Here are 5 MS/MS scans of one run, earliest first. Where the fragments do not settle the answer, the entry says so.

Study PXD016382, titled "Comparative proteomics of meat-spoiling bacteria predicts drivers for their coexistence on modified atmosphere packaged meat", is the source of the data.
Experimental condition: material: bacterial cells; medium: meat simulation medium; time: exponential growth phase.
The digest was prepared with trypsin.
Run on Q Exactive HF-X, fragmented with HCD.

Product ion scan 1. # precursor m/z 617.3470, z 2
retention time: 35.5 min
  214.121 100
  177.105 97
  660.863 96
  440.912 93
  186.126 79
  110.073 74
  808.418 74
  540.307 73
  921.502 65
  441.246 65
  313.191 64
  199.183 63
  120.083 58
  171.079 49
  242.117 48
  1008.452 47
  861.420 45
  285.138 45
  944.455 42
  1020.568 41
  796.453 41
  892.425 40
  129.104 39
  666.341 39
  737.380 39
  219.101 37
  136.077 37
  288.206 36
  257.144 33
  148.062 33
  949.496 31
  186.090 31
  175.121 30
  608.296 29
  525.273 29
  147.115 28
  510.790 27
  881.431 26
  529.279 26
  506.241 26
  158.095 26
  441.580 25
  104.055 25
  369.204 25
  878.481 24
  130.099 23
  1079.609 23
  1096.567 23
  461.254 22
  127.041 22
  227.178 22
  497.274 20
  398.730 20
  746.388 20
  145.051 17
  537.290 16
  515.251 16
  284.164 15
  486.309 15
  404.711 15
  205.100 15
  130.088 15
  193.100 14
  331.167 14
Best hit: NVVIAAHGN(-17.03)SLR
Conf.: 0.70
Other contenders: something unlisted - 0.30
Peak identities:
Imm-H 110.073
y1-NH3 158.095
y1 175.121
a2 186.126
b2 214.121
y2 288.206
b3 313.191
y8++ 404.711
y9++ 461.254
y10++ 510.790
y5 529.279
y6 666.341
y7 737.380
y8 808.418
y9 921.502
y10 1020.568

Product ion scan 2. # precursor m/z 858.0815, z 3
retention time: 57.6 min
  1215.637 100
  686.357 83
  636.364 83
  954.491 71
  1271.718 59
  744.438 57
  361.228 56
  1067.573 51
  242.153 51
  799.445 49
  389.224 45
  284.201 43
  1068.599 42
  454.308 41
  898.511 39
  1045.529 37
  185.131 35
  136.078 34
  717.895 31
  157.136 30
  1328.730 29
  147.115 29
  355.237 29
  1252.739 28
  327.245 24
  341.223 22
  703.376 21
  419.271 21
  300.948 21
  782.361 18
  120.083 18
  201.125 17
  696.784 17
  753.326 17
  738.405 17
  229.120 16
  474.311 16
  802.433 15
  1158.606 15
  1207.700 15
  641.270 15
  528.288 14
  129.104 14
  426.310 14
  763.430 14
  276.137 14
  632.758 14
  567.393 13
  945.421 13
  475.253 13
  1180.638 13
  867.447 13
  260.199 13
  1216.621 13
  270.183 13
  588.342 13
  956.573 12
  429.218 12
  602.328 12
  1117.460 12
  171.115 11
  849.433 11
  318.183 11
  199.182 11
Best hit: MVHN(+0.98)GIEYGDM(+15.99)QLISESYDILK
Conf.: 0.90
Other contenders: -
Elemental formula: C112H174N26O39S2
Calculated mass: 2571.1873 Da
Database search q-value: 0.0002
Peak identities:
y1-H2O 129.104
Imm-Y 136.078
y1 147.115
y2 260.199
b11++ 632.758
b12++ 696.784
y6 738.405
b13++ 753.326
b7 782.361
y7-H2O 849.433
y7 867.447
b8 945.421
y8 954.491
y18++ 1045.529
y9 1067.573
b10 1117.460
y10 1180.638

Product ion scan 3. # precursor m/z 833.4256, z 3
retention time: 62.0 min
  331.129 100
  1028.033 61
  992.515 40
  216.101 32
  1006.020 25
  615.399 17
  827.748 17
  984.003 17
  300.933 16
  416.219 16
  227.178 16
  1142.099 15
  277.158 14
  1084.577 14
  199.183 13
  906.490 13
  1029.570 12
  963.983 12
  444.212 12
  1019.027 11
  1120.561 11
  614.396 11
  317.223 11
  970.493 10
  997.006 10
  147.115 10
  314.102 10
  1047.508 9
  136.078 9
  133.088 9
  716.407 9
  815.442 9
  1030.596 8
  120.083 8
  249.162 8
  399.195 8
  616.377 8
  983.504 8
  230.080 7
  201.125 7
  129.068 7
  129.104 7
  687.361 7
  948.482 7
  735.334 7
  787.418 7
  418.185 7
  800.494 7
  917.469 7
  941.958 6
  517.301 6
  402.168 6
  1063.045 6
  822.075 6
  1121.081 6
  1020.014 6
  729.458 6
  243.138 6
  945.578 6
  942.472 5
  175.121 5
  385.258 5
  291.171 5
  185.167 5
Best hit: TNDIAGDGTTTATVLTQAIVAEGLK with a calcium ion in place of two protons (+37.947 Da); the site is not settled
Conf.: 0.40
Other contenders: something unlisted - 0.60
Peak identities:
int(AG) 129.068
y1-H2O 129.104
y1 147.115
int(TV) 201.125
b2 216.101
int(ND) 230.080
b3-NH3 314.102
y3 317.223
b3 331.129
a4 416.219
b4 444.212
y5 517.301
y6 616.377
y7 729.458
y8 800.494
prec-NH3+++ 827.748
y19++ 963.983
y20-H2O++ 983.504
y20-NH3++ 984.003
y20++ 992.515
y21-H2O++ 1019.027
y21++ 1028.033
y22++ 1084.577
y23++ 1142.099

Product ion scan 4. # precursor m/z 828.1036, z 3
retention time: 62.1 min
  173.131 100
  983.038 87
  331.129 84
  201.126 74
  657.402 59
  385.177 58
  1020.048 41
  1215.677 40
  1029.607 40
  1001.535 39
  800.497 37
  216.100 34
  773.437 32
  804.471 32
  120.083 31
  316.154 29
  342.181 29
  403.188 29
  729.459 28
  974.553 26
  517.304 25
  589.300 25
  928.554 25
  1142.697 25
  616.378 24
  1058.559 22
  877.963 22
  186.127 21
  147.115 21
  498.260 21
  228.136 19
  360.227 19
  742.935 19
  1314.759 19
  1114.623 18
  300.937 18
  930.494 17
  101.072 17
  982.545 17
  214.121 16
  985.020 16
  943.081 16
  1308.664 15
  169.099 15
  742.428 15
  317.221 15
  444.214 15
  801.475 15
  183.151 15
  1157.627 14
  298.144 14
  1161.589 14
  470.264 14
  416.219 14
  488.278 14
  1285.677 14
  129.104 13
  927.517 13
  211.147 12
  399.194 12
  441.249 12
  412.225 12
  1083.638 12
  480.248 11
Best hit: TNDIAGDGTTTATVLTQAIVAEGLK, carrying a sodium ion in place of a proton (+21.982 Da) at an undetermined site
Conf.: 0.90
Other contenders: -
Peak identities:
Imm-Q 101.072
y1-H2O 129.104
y1 147.115
b2 216.100
y3 317.221
b3 331.129
a4 416.219
b4 444.214
y5 517.304
y6 616.378
y7 729.459
y8 800.497
y9 928.554
y21++ 1020.048
y10 1029.607
y11 1142.697

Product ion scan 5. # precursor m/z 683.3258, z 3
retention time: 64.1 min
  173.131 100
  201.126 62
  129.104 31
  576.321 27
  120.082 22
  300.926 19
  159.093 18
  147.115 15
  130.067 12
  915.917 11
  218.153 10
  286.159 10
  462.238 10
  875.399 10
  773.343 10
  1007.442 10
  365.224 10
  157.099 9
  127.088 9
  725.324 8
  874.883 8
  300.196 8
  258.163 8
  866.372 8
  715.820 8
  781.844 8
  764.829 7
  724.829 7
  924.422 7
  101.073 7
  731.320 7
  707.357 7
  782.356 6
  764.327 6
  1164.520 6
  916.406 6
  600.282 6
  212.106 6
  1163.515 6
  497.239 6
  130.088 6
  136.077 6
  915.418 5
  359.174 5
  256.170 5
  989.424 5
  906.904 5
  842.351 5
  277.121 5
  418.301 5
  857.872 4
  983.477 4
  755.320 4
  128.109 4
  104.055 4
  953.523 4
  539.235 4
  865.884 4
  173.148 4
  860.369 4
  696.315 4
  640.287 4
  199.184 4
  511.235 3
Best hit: TVVWNGPMGVFEMPNFAK, carrying an aluminium ion in place of three protons (+23.958 Da) at an undetermined site
Conf.: 0.90
Other contenders: -
Peak identities:
Imm-M 104.055
Imm-F 120.082
y1-H2O 129.104
y1-NH3 130.088
y1 147.115
int(GV) 157.099
Imm-W 159.093
a2 173.131
b2 201.126
int(PN) 212.106
y2 218.153
int(VW-CO) 258.163
int(VW) 286.159
b3 300.196
int(PNF) 359.174
y3 365.224
y4-NH3 462.238
y5 576.321
y12++ 696.315
y6 707.357
y13-H2O++ 715.820
y13++ 724.829
y13++ iso1 725.324
y14-NH3++ 773.343
y14++ 781.844
y7-H2O 842.351
y7 860.369
y15-H2O++ 865.884
y15-NH3++ 866.372
y15++ 874.883
y16-H2O++ 915.418
y16-NH3++ 915.917
y16++ 924.422
y8-H2O 989.424
y8 1007.442
y10 1163.515
y10 iso1 1164.520